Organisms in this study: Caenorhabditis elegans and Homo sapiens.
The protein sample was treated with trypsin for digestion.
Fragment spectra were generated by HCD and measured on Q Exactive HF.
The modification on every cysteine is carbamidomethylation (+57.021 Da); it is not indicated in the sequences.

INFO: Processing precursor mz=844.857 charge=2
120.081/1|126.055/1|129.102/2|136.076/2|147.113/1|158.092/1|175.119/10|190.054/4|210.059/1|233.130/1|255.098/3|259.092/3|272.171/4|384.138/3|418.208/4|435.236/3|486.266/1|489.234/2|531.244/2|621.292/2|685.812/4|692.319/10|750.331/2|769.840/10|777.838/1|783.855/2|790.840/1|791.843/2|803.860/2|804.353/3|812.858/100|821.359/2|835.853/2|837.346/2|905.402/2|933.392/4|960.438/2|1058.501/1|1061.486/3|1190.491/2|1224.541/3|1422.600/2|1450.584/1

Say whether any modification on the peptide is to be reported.
Modified: yes (acetylation on the N-terminus and oxidation on M1).

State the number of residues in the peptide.
Number of residues: 12.

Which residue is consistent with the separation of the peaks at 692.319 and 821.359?
A residue mass of 129.043, that of glutamate (E), matches the observed gap of 129.040.

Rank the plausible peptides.
1. [+42.0106]-M[+15.9949]EEYTREPCPYR: confident

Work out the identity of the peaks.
[(136.076, "immonium Y"), (158.092, "y1-NH3"), (175.119, "y1"), (190.054, "b1"), (255.098, "b2-CH4SO"), (384.138, "b3-CH4SO"), (418.208, "y3-NH3"), (435.236, "y3"), (489.234, "y7^2"), (531.244, "y8-NH3^2"), (621.292, "y9^2"), (685.812, "y10^2"), (692.319, "y5"), (750.331, "y11^2"), (804.353, "b6-CH4SO"), (812.858, "precursor-CH4SO^2"), (821.359, "y6"), (835.853, "precursor-H2O^2"), (933.392, "b7-CH4SO"), (960.438, "y7-NH3"), (1061.486, "y8-NH3"), (1224.541, "y9-NH3")]

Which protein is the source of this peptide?
Probable mitochondrial import inner membrane translocase subunit tim-17B.1 (timm-17B.1, O44477, Caenorhabditis elegans), residues 1 to 12.